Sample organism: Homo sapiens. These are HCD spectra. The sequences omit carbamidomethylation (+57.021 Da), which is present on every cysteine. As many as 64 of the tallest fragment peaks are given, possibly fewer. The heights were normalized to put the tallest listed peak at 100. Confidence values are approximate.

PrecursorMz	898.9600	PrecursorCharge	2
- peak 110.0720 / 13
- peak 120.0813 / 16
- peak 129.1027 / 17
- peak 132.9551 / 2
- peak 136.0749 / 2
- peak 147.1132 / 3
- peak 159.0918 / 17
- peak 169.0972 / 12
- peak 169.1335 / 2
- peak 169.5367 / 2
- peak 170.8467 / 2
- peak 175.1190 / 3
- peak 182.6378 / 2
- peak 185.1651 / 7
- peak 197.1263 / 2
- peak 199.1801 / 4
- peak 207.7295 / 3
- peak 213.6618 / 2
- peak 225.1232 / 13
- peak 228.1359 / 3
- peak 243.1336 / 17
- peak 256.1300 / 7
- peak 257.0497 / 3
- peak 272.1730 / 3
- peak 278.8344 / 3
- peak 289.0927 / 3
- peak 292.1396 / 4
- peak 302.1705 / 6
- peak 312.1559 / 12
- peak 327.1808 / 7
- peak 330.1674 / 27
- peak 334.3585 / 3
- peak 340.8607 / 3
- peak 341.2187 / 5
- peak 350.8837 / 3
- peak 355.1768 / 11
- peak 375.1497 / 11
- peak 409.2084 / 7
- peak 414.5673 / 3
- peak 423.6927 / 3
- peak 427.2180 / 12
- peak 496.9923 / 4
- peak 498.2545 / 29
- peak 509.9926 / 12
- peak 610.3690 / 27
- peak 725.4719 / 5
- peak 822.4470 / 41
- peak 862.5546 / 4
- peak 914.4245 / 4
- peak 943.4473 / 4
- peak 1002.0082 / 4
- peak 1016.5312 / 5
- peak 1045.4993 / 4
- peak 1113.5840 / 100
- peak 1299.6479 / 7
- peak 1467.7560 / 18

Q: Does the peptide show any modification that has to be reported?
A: Yep: acetylation on the N-terminus.

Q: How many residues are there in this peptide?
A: 16 residues.

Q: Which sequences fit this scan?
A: [Acetyl]-SLSPAWPGHPDQPLPR - 99%

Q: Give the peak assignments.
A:
110.0720: imm. H
159.0918: imm. W
169.0972: internal PA
175.1190: y1
225.1232: b2-H2O
243.1336: b2
256.1300: internal SPA
272.1730: y2
292.1396: internal PGH
302.1705: a3
312.1559: b3-H2O
330.1674: b3
355.1768: internal PAW
409.2084: b4-H2O
427.2180: b4
498.2545: b5
610.3690: y5
822.4470: y7
1016.5312: y9
1113.5840: y10
1299.6479: y11
1467.7560: y13

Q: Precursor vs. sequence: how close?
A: The computed m/z is 898.9576; the error is therefore +2.7 ppm.

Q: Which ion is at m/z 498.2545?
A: Peak at m/z 498.2545, assigned b5: the first 5 residues (SLSPA), charge 1+.